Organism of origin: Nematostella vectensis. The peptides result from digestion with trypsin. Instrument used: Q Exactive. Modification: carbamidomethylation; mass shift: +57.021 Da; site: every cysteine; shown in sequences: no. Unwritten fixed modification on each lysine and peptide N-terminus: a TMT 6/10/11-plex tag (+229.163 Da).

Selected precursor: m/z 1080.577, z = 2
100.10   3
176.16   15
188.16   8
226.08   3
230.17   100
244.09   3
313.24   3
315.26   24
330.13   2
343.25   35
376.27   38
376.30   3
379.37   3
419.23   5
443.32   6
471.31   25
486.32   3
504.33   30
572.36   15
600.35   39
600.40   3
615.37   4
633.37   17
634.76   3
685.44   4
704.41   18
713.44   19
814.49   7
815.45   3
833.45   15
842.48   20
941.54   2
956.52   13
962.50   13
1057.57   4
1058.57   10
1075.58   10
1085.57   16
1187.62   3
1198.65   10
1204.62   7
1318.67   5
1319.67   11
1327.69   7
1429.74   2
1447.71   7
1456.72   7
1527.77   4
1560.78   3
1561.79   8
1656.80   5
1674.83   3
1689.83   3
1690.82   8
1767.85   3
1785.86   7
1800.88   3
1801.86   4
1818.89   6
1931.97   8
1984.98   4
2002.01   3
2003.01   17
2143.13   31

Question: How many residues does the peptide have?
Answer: It contains 14 residues.

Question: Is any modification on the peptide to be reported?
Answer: Modifications to report: none.

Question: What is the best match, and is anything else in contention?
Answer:
  LQELENELEEAEQK (very strong, 99%)

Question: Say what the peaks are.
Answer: EN-H2O internal (226.08); tag ion (230.17); EN internal (244.09); a1 (315.26); EEA internal (330.13); b1 (343.25); y1 (376.27); a2 (443.32); b2 (471.31); y2-H2O (486.32); y2 (504.33); a3 (572.36); b3 (600.35); y3-H2O (615.37); y3 (633.37); a4 (685.44); y4 (704.41); b4 (713.44); a5 (814.49); y5-H2O (815.45); y5 (833.45); b5 (842.48); b6 (956.52); y6 (962.50); y7-H2O (1057.57); y7 (1075.58); b7 (1085.57); b8 (1198.65); y8 (1204.62); y9 (1318.67); b9 (1327.69); y10 (1447.71); b10 (1456.72); b11 (1527.77); y11 (1560.78); b12 (1656.80); y12 (1689.83); b13-NH3 (1767.85)

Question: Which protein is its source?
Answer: Tropomyosin (NEMVEDRAFT_v1g237239, Q6S5G5), residues 127 to 140.

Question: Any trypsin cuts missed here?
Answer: Count: 0.